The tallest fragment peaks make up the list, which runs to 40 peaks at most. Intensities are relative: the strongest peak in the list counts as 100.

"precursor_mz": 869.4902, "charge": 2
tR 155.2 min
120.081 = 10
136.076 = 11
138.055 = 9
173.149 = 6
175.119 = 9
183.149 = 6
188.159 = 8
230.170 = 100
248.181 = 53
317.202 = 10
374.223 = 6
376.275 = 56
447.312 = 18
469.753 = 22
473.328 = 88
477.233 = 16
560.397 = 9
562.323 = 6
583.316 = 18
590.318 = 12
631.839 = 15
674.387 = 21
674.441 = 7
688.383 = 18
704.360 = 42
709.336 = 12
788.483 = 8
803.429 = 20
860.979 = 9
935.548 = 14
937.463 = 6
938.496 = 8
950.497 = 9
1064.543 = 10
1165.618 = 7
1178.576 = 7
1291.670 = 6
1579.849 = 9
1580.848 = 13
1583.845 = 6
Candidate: (tmt)-SC(cam)LNVFNNLAK(tmt), probability 0.99
Modifications: a TMT 6/10/11-plex tag on the N-terminus, carbamidomethylation on C2 and a TMT 6/10/11-plex tag on K11 | Formula: C71[13C]8H130N18[15N]2O21S | Precursor error: +0.5 ppm | Explained intensity: 51% | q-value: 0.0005 | Protein match: Intermembrane lipid transfer protein VPS13C (VPS13C, Q709C8) | Taxon: Homo sapiens | Observed mass: 1736.966 Da | Order not fixed by the main ion series: none
Fragment annotation:
376.275  y1+
447.312  y2+
560.397  y3+
674.441  y4+
788.483  y5+
935.548  y6+
317.202  b1+
477.233  b2+
590.318  b3+
704.360  b4+
803.429  b5+
950.497  b6+
1064.543  b7+
1178.576  b8+
1291.670  b9+
562.323  a3+
860.979  p-NH3++
120.081  immonium F
230.170  intact tag

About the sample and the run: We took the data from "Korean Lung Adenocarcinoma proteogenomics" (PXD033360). Sample origin: Homo sapiens. Conditions of this sample: material: lung tissue; clinical group: never-smoker lung adenocarcinoma without EGFR or ALK alteration; extract: tryptic peptides, high-pH reversed-phase fraction, global proteome; fraction: 23. Digest: trypsin. Note that the data were acquired on Q Exactive with HCD fragmentation.